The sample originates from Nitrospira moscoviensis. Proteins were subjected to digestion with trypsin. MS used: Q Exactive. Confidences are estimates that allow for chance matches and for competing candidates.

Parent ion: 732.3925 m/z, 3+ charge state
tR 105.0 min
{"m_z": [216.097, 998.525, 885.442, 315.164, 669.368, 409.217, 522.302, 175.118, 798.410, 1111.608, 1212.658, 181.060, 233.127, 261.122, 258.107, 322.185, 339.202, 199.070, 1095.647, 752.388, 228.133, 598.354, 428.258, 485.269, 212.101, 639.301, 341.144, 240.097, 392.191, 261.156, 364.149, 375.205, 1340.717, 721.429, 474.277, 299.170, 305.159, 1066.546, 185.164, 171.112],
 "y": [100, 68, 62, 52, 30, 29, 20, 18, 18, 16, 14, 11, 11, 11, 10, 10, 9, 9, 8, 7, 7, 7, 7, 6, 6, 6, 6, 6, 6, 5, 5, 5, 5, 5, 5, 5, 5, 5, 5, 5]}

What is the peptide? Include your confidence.
SQVIGLGAEQTILSEFLSFR
Confidence in the match: high, 99%
Lower-ranked matches: none found

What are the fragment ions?
int. IG 171.112
y1+ 175.118
b2-NH3+ 199.070
b2+ 216.097
int. QV 228.133
int. EQ-H2O 240.097
int. EQ 258.107
int. GLGA 299.170
y2-NH3+ 305.159
b3+ 315.164
y2+ 322.185
int. SEF 364.149
y3-NH3+ 392.191
y3+ 409.217
b5+ 485.269
y4+ 522.302
b6+ 598.354
y5+ 669.368
y6+ 798.410
y7+ 885.442
y8+ 998.525
b11-H2O+ 1066.546
y9+ 1111.608
y10+ 1212.658
y11+ 1340.717

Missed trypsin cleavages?
Count: 0.